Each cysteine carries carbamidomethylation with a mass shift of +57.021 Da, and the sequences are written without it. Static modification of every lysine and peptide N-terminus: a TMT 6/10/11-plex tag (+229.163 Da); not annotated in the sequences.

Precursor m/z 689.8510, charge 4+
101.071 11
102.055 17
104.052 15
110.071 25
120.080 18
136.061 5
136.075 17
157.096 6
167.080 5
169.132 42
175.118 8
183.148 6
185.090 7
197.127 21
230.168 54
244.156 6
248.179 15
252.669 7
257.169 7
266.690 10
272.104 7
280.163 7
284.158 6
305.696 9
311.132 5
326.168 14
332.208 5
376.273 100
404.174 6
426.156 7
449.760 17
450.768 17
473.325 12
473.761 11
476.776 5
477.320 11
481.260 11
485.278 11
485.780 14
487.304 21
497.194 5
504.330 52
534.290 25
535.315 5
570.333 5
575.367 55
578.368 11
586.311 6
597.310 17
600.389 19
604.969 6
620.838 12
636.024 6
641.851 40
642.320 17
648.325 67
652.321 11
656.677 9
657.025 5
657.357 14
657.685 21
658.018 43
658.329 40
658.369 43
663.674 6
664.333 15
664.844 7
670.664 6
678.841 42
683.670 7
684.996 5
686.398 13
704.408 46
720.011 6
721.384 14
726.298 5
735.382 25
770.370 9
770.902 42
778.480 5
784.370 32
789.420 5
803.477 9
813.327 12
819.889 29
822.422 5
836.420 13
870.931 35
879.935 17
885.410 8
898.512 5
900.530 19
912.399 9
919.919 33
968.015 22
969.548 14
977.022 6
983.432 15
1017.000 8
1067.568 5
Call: NNQPLRN[+0.9840]GS[+79.9663]YIAMSPVEAQK (high)
Molecular formula: C110[13C]8H193N30[15N]2O39PS
Mass error: -0.8 ppm
Explained intensity: 52%
Backbone bonds with an ion: 12 of 19
Organism: Danio rerio
Residues the ladder does not order: N1-Q3, P4-R6, G8-I11
Fragment ions: y1 = 376.27, y2 = 504.33, y2 2+ = 252.67, y3 = 575.37, y4 = 704.41, y5 = 803.48, y6 = 900.53, y6 2+ = 450.77, b3 = 586.31, b6 2+ = 476.78, b7 = 1067.57, b7 2+ = 534.29, b11 2+ = 784.37, b12 2+ = 819.89, b13 2+ = 885.41, y2-NH3 = 487.30, y2-NH3 2+ = 244.16, y4-H2O = 686.40, y7-H2O = 969.55, y7-H2O 2+ = 485.28, b9-H3PO4 2+ = 597.31, b10-H3PO4 2+ = 678.84, b11-H3PO4 2+ = 735.38, b12-H3PO4 2+ = 770.90, b13-H3PO4 2+ = 836.42, b14-H3PO4 2+ = 879.94, b14-H2O 2+ = 919.92, internal SP-CO = 157.10, internal SP-H2O = 167.08, internal PV-CO = 169.13, internal SP = 185.09, internal PV = 197.13, internal SPV = 284.16, internal PVE = 326.17, immonium Q = 101.07, immonium E = 102.06, immonium M = 104.05, immonium Y = 136.08, cleaved tag = 230.17

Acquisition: Sample: Danio rerio. Sample details: material: liver; extract: IMAC phosphopeptide enrichment; tmt mix: wild type and elovl6 knockout livers. The peptides come from proteins digested with trypsin. Measured on Q Exactive Plus (HCD).